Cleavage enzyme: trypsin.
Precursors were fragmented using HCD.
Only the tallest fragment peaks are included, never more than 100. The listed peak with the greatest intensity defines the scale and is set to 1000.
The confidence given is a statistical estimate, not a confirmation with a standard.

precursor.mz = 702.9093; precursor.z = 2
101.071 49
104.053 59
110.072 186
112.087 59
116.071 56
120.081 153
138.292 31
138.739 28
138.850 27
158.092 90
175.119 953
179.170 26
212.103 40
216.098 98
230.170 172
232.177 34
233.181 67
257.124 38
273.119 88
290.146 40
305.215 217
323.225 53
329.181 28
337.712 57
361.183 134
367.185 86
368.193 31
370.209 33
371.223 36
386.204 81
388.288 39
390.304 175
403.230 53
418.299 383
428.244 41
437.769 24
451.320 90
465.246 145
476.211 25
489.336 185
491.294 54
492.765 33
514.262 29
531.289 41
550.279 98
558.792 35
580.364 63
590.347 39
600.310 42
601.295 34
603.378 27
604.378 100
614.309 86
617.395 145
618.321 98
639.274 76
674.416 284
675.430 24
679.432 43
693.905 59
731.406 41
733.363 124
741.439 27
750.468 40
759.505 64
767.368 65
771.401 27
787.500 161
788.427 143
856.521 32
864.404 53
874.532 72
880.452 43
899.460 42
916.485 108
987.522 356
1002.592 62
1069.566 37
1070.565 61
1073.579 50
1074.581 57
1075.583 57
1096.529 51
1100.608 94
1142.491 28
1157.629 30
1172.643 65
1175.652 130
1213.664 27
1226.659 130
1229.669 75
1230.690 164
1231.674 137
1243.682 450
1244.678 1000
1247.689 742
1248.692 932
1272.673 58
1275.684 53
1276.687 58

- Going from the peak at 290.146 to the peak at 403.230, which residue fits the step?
  The interval measures 113.084 and matches leucine or isoleucine (L/I), residue mass 113.084.

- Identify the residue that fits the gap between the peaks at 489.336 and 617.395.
  For a gap of 128.059, the match is glutamine (Q), with residue mass 128.059.

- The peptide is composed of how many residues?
  10 residues.

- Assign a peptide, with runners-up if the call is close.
  (tmtpro)-LAQGISQLDR
Confidence: secure, 99%
Could also be: none close

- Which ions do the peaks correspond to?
  175.119 -> y1 | 290.146 -> y2 | 403.230 -> y3 | 531.289 -> y4 | 618.321 -> y5 | 731.406 -> y6 | 788.427 -> y7 | 916.485 -> y8 | 987.522 -> y9 | 418.299 -> b1 | 489.336 -> b2 | 617.395 -> b3 | 674.416 -> b4 | 787.500 -> b5 | 874.532 -> b6 | 1002.592 -> b7 | 158.092 -> y1-NH3 | 273.119 -> y2-NH3 | 386.204 -> y3-NH3 | 514.262 -> y4-NH3 | 600.310 -> y5-H2O | 601.295 -> y5-NH3 | 771.401 -> y7-NH3 | 899.460 -> y8-NH3 | 856.521 -> b6-H2O | 390.304 -> a1 | 759.505 -> a5 | 693.905 -> prec-H2O++ | 257.124 -> int AQG | 329.181 -> int ISQ | 370.209 -> int AQGI | 101.071 -> immonium Q | 112.087 -> immonium R-NH3 | 305.215 -> intact tag

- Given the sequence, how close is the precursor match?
  The calculated m/z comes out at 702.9101, for an error of -1.2 ppm.

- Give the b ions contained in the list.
  b1, b2, b3, b4, b5, b6 and b7.

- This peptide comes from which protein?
  Conserved oligomeric Golgi complex subunit 5 (COG5, Q9UP83, Homo sapiens), residues 95 to 104.